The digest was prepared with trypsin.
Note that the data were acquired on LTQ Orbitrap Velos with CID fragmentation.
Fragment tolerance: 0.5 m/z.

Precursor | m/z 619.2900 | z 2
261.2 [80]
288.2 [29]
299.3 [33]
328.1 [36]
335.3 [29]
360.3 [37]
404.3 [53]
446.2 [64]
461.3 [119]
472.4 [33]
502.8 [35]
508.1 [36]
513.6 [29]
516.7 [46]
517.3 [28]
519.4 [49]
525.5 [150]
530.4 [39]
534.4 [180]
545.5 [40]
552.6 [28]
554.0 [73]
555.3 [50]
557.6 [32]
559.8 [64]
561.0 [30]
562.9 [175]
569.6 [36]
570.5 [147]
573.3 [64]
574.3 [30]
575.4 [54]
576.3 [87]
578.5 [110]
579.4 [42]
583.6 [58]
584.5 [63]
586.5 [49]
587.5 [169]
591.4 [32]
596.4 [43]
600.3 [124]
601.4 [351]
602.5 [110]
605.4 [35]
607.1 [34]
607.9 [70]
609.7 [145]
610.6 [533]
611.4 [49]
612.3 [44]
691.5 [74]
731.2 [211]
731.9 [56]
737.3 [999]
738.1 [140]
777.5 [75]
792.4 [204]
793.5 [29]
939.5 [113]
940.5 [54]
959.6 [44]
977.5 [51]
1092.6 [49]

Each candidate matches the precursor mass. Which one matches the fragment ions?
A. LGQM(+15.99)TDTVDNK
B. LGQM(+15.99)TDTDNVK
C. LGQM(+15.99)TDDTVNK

Answer: C, LGQM(+15.99)TDDTVNK. Matched b and y ions per candidate: 11 for A, 10 for B and 14 for C.

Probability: 0.99
Assigned peaks: y2 261.2; y3 360.3; y4 461.3; y5 576.3; y6 691.5; y7 792.4; y8 939.5; y9^2 534.4; y10^2 562.9; b3 299.3; b4 446.2; b7 777.5; b9 977.5; y9-H2O^2 525.5; b9-H2O 959.6; precursor-H2O^2 610.6; y7 isotope 793.5; y8 isotope 940.5